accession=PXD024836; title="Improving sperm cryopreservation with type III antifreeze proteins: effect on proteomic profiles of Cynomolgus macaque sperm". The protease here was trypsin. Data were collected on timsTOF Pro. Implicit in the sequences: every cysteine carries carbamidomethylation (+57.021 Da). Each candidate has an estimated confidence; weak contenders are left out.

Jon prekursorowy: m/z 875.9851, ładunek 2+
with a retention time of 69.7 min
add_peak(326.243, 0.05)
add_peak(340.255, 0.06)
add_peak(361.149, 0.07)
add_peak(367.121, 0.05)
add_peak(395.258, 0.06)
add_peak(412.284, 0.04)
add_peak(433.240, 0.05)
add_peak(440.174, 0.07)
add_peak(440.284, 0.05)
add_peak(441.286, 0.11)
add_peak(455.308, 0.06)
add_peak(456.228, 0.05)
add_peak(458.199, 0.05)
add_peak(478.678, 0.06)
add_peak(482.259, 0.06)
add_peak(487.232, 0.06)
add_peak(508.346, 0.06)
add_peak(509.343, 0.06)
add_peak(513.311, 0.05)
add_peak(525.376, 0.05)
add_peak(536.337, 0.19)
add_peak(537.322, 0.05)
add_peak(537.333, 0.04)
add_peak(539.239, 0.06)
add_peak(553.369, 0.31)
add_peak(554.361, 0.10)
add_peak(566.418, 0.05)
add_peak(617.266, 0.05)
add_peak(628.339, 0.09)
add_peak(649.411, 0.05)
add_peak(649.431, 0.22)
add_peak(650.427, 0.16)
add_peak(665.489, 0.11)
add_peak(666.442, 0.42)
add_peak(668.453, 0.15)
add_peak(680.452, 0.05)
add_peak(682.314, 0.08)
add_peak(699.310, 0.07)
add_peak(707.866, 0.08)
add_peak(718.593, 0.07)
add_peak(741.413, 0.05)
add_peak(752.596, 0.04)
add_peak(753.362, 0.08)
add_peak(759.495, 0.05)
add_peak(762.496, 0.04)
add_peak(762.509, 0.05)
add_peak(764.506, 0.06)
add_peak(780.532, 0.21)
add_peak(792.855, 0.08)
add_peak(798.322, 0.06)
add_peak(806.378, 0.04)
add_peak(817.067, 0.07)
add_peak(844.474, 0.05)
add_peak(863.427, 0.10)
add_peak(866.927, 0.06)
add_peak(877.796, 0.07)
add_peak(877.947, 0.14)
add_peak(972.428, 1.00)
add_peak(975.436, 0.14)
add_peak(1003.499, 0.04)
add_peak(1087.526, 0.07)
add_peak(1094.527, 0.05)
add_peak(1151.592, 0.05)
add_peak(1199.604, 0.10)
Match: unidentified
Neutral mass: 1749.956 Da